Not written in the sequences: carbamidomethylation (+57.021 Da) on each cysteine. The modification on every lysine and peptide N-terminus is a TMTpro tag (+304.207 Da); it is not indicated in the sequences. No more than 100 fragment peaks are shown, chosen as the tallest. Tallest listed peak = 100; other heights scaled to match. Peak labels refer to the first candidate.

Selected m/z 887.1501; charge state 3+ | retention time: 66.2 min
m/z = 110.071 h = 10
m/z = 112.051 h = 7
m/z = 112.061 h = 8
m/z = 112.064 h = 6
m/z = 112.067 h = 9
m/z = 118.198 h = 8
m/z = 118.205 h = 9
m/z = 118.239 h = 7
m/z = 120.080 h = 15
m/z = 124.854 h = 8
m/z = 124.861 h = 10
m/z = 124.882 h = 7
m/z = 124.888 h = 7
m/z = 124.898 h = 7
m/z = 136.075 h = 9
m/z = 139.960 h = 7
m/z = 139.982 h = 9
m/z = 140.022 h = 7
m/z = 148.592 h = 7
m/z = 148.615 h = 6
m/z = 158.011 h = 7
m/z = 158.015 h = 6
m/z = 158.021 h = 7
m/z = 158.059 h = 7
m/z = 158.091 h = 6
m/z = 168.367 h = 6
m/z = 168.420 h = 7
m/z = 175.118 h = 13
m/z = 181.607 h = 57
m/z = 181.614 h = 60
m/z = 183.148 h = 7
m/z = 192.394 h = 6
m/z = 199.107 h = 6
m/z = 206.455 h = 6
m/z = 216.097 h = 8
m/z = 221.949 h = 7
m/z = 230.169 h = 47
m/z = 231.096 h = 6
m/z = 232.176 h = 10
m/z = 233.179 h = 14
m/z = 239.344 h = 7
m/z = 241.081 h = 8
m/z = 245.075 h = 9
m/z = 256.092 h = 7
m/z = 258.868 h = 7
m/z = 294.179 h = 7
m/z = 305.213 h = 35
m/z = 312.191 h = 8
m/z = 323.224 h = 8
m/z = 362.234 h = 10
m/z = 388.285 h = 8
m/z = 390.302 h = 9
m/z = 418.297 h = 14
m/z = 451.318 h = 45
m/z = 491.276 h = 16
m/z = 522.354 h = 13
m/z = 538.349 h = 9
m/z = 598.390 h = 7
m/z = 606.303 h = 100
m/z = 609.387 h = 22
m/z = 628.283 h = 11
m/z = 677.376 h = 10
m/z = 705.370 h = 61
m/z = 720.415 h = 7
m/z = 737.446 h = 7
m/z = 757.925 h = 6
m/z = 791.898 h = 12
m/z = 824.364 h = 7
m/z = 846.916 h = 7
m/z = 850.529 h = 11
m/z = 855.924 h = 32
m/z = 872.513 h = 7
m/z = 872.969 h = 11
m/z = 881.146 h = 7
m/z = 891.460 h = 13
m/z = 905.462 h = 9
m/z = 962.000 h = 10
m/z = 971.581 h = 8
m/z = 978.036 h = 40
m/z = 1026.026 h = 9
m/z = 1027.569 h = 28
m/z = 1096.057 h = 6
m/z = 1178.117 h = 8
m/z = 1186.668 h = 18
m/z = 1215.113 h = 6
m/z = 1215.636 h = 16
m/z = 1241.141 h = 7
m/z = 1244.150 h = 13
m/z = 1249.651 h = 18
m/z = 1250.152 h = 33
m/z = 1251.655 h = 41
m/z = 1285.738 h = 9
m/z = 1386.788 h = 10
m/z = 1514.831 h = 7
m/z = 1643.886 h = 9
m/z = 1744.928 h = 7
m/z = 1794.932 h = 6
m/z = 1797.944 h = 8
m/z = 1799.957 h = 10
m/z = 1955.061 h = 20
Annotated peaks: no assignments
Plausible peptides: no reliable match

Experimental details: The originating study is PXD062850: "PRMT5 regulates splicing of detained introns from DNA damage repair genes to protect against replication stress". The biological source of the sample is Homo sapiens. Experimental condition: material: Merkel cell carcinoma cells. Digestion enzyme: trypsin. Instrument and fragmentation method: Orbitrap Eclipse, HCD.